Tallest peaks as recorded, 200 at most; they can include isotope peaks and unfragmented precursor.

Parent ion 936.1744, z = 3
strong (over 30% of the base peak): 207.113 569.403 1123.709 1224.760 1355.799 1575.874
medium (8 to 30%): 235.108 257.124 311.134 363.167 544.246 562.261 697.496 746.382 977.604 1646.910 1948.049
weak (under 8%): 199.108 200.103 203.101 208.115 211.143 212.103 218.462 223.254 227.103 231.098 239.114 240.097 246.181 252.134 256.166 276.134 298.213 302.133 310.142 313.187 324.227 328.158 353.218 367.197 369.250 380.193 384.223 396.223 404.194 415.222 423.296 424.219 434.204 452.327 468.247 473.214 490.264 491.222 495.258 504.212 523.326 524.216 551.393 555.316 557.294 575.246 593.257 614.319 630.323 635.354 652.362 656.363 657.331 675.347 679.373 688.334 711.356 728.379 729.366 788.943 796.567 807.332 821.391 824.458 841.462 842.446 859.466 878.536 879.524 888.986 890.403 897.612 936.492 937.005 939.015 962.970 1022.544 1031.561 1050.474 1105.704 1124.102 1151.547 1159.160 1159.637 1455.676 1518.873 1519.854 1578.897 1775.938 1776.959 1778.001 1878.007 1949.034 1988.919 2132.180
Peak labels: {"246.181": "y2", "569.403": "y5", "697.496": "y6", "796.567": "y7", "897.612": "y8", "1123.709": "y10", "1224.760": "y11", "1355.799": "y12", "1518.873": "y13", "1575.874": "y14", "1646.910": "y15", "1775.938": "y16", "939.015": "y17++", "1948.049": "y18", "2132.180": "y20", "235.108": "b2", "363.167": "b3", "491.222": "b4", "562.261": "b5", "675.347": "b6", "746.382": "b7", "859.466": "b8", "1031.561": "b10", "1105.704": "y10-H2O", "1022.544": "y19-NH3++", "473.214": "b4-H2O", "544.246": "b5-H2O", "657.331": "b6-H2O", "728.379": "b7-H2O", "729.366": "b7-NH3", "841.462": "b8-H2O", "842.446": "b8-NH3", "207.113": "a2", "199.108": "internal-TP", "200.103": "internal-QA", "203.101": "internal-TE-CO", "211.143": "internal-PL", "227.103": "internal-PE", "231.098": "internal-TE", "256.166": "internal-ALA", "257.124": "internal-QQ", "276.134": "internal-FQ", "298.213": "internal-LAL", "302.133": "internal-ATE", "313.187": "internal-QAL", "324.227": "internal-PLL", "369.250": "internal-ALAL", "384.223": "internal-QALA", "404.194": "internal-FQQ", "415.222": "internal-LATE", "423.296": "internal-PLLV", "452.327": "internal-KPLL", "555.316": "internal-PETVK", "208.115": "a2 isotope"}
Sequence: SFQQALALATEAGYMTPETVKPLLVK - almost certain, 99%
Modifications: none | Calculated monoisotopic mass: 2805.4987 Da | Error: +1.0 ppm | Matched intensity: 77% | Protein's organism: Nitrososphaera viennensis | Observed mass: 2805.501 Da | Stretches of unproven order: S1-F2, P17-E18, P22-L24, V25-K26

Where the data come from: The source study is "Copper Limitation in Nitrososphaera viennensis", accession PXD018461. The sample analysed here came from Nitrososphaera viennensis EN76. Conditions of this sample: strain: EN76; material: cells; treatment: copper limitation (TETA chelator); time: 13 days; extract: TRIzol protein extract. The digesting enzyme was trypsin. Measured on Q Exactive Plus. Multiply charged fragments may be listed at their singly charged m/z, since the data were charge-deconvoluted.